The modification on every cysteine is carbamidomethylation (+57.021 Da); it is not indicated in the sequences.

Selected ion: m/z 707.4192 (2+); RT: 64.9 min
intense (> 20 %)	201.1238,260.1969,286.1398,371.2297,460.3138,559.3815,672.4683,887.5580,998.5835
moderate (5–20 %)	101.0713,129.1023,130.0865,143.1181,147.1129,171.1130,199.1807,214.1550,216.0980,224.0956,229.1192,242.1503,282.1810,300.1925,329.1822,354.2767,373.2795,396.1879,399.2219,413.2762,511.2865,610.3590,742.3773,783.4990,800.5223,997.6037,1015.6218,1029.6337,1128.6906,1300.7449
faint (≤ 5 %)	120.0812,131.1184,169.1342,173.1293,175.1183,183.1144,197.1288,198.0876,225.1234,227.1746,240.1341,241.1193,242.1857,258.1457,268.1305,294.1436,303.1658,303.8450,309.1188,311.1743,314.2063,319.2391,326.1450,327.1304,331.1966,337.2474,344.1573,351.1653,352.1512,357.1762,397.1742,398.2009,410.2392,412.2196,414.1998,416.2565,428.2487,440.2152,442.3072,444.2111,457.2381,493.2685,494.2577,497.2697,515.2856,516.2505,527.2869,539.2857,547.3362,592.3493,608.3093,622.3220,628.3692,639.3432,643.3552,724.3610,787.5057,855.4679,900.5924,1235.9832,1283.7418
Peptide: IGDLQSQIVSLLK
Reliability: almost certain
Runners-up: none
PTMs: none
Precursor error: -0.0 ppm
Intensity explained: 82%
Organism: Mus musculus
Stretches of unproven order: none
Peak assignments:
ion	m/z
b3	286.1398
y8	887.5580
y4	460.3138
y5	559.3815
internal SL	201.1238
y2	260.1969
y9-NH3	998.5835
a4	371.2297
y6	672.4683
y1	147.1129
y9	1015.6218
internal LQ	242.1503
internal QS	216.0980
internal LQS	329.1822
b2	171.1130
y1-H2O	129.1023
y1-NH3	130.0865
y7	800.5223
internal LQ-CO	214.1550
y3	373.2795
imm(Q)	101.0713
y7-NH3	783.4990
internal IVS-H2O	282.1810
y12	1300.7449
internal LL-CO	199.1807
a2	143.1181
internal IVS	300.1925
b7	742.3773
b4	399.2219
internal DL	229.1192
y9-H2O	997.6037
internal IVSL	413.2762
y10	1128.6906
internal GDLQ	414.1998
internal SQIV	428.2487
internal QSQ	344.1573
internal LQSQ	457.2381
a3	258.1457
b7-H2O	724.3610
y12-NH3	1283.7418
b8	855.4679
internal QS-H2O	198.0876
b3-H2O	268.1305
y2-H2O	242.1857
b5	527.2869
internal LL	227.1746
internal DLQS	444.2111
internal LQS-H2O	311.1743
internal SLL	314.2063
internal SL-CO	173.1293
internal SL-H2O	183.1144
internal QSQ-H2O	326.1450
internal DLQ	357.1762
y4-H2O	442.3072

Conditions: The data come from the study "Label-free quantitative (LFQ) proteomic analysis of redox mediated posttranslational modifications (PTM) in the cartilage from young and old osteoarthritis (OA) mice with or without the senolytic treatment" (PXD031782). Source species: Mus musculus. The study asks whether intra-articular senolytic treatment (UBX0101, a p53/MDM2 interaction inhibitor) changes oxidative post-translational modifications (advanced glycation and lipoxidation end products) and protein abundance in knee joint cartilage of young and aged mice with surgically induced osteoarthritis. Young (10 week) and aged (19 month) male mice received anterior cruciate ligament transection and then vehicle or UBX0101 injections, and cartilage proteins were analysed by label-free proteomics. Experimental condition: strain: C57BL/6; material: knee joint cartilage; health: osteoarthritis (anterior cruciate ligament transection). The protease here was trypsin. MS instrument: Q Exactive HF.